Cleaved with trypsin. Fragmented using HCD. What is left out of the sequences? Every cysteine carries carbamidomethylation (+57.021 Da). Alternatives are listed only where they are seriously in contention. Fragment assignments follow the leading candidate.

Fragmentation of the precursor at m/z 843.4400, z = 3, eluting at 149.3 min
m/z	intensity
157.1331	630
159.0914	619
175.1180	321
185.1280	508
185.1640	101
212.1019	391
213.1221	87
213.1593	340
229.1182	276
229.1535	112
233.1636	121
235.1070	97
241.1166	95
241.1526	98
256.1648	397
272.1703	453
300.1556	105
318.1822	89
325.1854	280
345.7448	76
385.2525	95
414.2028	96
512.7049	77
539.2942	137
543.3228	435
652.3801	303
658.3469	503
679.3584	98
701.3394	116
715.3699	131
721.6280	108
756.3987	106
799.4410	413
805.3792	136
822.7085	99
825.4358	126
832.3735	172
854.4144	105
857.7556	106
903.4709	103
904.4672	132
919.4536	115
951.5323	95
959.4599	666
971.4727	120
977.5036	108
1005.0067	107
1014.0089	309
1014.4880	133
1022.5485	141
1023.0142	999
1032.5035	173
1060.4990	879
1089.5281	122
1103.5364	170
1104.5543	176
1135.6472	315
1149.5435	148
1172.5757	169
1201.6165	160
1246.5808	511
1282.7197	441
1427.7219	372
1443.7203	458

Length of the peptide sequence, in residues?
The peptide has 22 residues.

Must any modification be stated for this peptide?
No.

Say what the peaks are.
ion	m/z
a_2	157.1331
Imm-W	159.0914
y_1	175.1180
b_2	185.1280
internal-LD	229.1182
b_3	256.1648
y_2	272.1703
internal-ALD	300.1556
y_3	385.2525
y_7-NH3++	414.2028
internal-PRDGI	539.2942
y_5	543.3228
y_6	658.3469
y_8	959.4599
y_17-H2O++	1014.0089
y_17-NH3++	1014.4880
b_10	1022.5485
y_17++	1023.0142
y_9	1060.4990
b_11	1135.6472
y_20++	1172.5757
y_10	1246.5808
b_12	1282.7197

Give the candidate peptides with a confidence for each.
AIALDPRDGILFWTDWDASLPR
P(correct): 0.99
Alternative assignments: nothing close